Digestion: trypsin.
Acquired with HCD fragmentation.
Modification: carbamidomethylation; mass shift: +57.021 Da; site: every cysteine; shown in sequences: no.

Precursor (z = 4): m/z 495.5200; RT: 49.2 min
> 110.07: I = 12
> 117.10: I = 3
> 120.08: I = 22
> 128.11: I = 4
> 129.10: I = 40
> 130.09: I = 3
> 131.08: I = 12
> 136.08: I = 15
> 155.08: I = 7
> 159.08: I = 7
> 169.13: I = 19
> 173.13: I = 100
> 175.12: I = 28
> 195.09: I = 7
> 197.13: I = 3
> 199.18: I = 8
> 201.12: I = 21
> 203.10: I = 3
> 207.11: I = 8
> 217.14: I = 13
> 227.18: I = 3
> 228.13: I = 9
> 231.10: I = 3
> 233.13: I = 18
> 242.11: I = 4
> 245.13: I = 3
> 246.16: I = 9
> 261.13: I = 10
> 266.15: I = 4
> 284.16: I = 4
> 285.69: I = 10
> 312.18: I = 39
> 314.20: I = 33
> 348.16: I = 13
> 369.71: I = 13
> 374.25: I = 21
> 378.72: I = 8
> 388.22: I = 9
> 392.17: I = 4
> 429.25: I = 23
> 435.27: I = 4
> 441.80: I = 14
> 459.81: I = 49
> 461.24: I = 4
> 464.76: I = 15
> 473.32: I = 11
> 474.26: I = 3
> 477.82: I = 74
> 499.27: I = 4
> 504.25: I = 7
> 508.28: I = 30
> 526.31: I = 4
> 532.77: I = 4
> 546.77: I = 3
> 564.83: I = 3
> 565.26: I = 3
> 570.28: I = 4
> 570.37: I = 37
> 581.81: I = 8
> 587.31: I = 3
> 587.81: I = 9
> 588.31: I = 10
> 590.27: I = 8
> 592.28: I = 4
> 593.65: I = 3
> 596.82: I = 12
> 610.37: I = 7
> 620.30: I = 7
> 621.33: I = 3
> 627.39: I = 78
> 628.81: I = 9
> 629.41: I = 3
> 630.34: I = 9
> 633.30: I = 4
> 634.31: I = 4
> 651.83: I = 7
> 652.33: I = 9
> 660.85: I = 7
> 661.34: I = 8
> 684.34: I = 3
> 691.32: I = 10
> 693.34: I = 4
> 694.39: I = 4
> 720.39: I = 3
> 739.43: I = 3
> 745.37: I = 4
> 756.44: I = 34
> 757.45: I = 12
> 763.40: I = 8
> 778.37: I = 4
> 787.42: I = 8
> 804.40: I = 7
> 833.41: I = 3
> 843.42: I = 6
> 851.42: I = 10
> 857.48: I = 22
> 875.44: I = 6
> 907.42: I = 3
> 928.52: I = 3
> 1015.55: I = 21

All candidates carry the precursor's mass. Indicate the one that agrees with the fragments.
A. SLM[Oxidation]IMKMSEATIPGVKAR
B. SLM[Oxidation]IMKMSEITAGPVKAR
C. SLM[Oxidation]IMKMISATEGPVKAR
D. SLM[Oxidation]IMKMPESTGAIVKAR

Best fit: C
Count the b and y ions that match: 17 for A, 18 for B, 24 for C and 15 for D.

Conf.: fairly confident, 90%
Explained peaks:
173.13	a2
627.39	y6
570.37	y5
756.44	y7
314.20	y6²⁺
508.28	y10²⁺
175.12	y1
429.25	y8²⁺
857.48	y8
1015.55	y10
201.12	b2
374.25	y3
169.13	int. PV-CO
233.13	int. LM[Oxidation]-CO
464.76	y9²⁺
348.16	b3
369.71	y7-H2O²⁺
217.14	int. IM-CO
131.08	int. SA-CO
473.32	y4
851.42	b7
261.13	int. LM[Oxidation]
285.69	y5²⁺
246.16	y2
630.34	y12²⁺
378.72	y7²⁺
787.42	b7-CH4SO
159.08	int. SA
155.08	int. GP
610.37	y6-NH3
392.17	int. M[Oxidation]IM
461.24	b4
694.39	y13²⁺
284.16	b3-CH4SO
499.27	y10-H2O²⁺
592.28	b5
245.13	int. IM
621.33	y12-H2O²⁺
203.10	int. TE-CO
833.41	b7-H2O
928.52	y9
231.10	int. TE
593.65	y16³⁺
197.13	int. PV